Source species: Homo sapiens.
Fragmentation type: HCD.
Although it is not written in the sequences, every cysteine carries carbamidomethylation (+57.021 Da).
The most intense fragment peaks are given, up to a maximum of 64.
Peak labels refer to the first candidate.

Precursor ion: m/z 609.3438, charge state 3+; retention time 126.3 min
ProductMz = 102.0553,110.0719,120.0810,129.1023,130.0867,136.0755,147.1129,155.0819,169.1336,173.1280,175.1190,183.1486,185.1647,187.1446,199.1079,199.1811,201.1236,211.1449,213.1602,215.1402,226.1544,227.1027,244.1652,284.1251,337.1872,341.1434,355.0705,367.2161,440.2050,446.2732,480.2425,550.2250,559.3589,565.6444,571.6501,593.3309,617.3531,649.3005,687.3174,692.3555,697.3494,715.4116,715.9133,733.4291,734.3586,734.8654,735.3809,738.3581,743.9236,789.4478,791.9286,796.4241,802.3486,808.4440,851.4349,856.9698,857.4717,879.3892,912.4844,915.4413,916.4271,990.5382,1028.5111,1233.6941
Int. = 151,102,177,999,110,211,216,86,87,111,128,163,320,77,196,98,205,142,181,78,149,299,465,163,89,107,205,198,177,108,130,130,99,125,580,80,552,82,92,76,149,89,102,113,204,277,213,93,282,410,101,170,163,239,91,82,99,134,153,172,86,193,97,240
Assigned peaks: 147.1129 [y1+] | 244.1652 [y2+] | 1233.6941 [y12+] | 617.3531 [y12++] | 715.4116 [y14++] | 743.9236 [y15++] | 808.4440 [y16++] | 856.9698 [y17++] | 571.6501 [y17+++] | 211.1449 [b2+] | 593.3309 [b6+] | 791.9286 [b16++] | 129.1023 [y1-H2O+] | 130.0867 [y1-NH3+] | 226.1544 [y2-H2O+] | 183.1486 [a2+] | 284.1251 [internal PEG] | 480.2425 [internal PEGPV] | 102.0553 [Imm-E] | 110.0719 [Imm-H] | 715.9133 [y14++ isotope] | 857.4717 [y17++ isotope]
Proposed peptide: LPEGPVPEGASLKGHLPK (0.90)
Formula: C83H136N22O24
Theoretical neutral mass: 1825.0098 Da
From protein: Protein AHNAK2 (AHNAK2, Q8IVF2)
Observed mass: 1825.010 Da
Residues the ladder does not order: P5-V6, P7-L16
Likely interfering peptide: DLKPENVLLDAHM[Oxidation]NAK, 3+, precursor 608.65. Ions: 697.3494 [b6+] | 796.4241 [b7+] | 802.3486 [y7+] | 915.4413 [y8+]